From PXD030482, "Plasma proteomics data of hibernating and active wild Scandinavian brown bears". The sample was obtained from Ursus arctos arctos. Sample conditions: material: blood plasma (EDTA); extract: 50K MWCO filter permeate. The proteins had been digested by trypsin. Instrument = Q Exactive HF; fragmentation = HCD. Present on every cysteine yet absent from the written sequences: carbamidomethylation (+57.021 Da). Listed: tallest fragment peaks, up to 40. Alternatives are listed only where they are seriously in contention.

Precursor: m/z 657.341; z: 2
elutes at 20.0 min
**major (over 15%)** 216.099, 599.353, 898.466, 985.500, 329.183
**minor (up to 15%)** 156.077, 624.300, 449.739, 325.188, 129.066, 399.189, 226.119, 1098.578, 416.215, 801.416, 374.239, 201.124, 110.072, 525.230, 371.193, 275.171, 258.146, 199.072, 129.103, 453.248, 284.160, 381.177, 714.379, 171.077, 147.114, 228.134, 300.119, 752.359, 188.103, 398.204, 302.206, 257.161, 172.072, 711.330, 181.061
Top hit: TNLSPSDPQVQK (very high)
PTMs: none; Theoretical neutral mass: 1312.6623 Da; Bond coverage: 9 of 11; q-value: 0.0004; Source protein: Cystatin E/M (CST6, A0A452S472); Protein positions: 39-50; Precursor neutral mass: 1312.667 Da; Stretches of unproven order: T1-N2, P8-Q9
Ion assignments:
  129.103 y1-H2O
  147.114 y1
  188.103 a2
  199.072 b2-NH3
  201.124 int. LS
  216.099 b2
  226.119 int. PQ
  228.134 int. NL
  257.161 y2-H2O
  258.146 y2-NH3
  275.171 y2
  300.119 int. PSD
  325.188 int. PQV
  329.183 b3
  374.239 y3
  398.204 b4-H2O
  399.189 b4-NH3
  416.215 b4
  449.739 y8++
  453.248 int. PQVQ
  525.230 int. PSDPQ
  599.353 y5
  624.300 int. PSDPQV
  714.379 y6
  801.416 y7
  898.466 y8
  985.500 y9
  1098.578 y10